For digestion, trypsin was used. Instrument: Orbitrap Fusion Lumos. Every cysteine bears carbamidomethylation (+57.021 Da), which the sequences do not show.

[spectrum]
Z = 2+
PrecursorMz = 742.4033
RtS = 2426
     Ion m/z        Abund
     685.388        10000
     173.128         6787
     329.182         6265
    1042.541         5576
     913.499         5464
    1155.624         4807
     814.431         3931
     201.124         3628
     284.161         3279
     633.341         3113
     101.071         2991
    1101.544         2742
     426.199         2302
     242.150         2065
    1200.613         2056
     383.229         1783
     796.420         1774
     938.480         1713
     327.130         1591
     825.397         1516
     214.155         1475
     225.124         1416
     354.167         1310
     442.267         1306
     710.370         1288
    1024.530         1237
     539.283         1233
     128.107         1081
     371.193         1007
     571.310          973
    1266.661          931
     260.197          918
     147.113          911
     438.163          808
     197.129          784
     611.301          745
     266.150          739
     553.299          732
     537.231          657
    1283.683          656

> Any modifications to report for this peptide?
None to report.

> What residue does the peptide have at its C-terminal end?
K = lysine.

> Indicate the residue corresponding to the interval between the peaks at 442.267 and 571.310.
The residue matching the gap of 129.043 is glutamate (E), residue mass 129.043.

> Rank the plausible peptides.
SIQLEVEPNDVIK (prob. 0.99)

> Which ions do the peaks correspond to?
101.071: immonium Q; 147.113: y1; 173.128: a2; 201.124: b2; 214.155: int IQ-CO; 242.150: int IQ; 260.197: y2; 327.130: int PND; 329.182: b3; 371.193: int QLE; 426.199: int PNDV; 442.267: b4; 539.283: int PNDVI; 553.299: b5-H2O; 571.310: b5; 633.341: y11-H2O²⁺; 685.388: y6; 796.420: y7-H2O; 814.431: y7; 913.499: y8; 1024.530: y9-H2O; 1042.541: y9; 1155.624: y10; 1266.661: y11-NH3; 1283.683: y11

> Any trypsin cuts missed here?
The peptide contains none.

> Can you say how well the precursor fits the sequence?
The calculated value is m/z 742.4038, and the resulting error is -0.6 ppm.

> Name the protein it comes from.
Internalin-like protein (PI172_0305, A0AAD1BGH2), residues 240 to 252; the same sequence is also encoded elsewhere (other genes: 6).